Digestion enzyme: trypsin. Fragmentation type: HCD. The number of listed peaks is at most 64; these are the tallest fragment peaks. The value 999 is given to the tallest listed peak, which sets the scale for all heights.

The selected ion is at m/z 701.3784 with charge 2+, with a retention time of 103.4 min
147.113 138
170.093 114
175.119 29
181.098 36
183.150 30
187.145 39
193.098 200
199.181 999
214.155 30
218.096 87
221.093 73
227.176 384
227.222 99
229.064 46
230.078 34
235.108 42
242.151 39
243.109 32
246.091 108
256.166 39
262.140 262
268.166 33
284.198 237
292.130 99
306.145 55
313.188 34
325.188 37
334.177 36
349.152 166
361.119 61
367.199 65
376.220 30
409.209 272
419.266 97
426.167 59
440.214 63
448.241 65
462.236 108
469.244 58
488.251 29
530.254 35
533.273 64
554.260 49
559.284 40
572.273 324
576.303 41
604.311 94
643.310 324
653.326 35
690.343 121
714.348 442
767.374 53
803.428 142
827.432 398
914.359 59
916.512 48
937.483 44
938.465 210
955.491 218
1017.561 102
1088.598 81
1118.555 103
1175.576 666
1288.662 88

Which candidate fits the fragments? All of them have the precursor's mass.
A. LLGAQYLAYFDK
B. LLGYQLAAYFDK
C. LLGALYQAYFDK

LLGYQLAAYFDK, option B.

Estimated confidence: very strong, 99%
Annotation: 147.113 y1, 193.098 internal-GY-CO, 199.181 a2, 214.155 internal-QL-CO, 221.093 internal-GY, 227.176 b2, 235.108 internal-AY, 242.151 internal-QL, 256.166 internal-LAA, 262.140 y2, 284.198 b3, 292.130 internal-YQ, 306.145 internal-AAY, 313.188 internal-QLA, 334.177 internal-LGY, 349.152 internal-GYQ, 409.209 y3, 426.167 internal-YFD, 462.236 internal-LGYQ, 469.244 y8-H2O²⁺, 554.260 y4-H2O, 572.273 y4, 643.310 y5, 714.348 y6, 827.432 y7, 937.483 y8-H2O, 938.465 y8-NH3, 955.491 y8, 1118.555 y9, 1175.576 y10, 1288.662 y11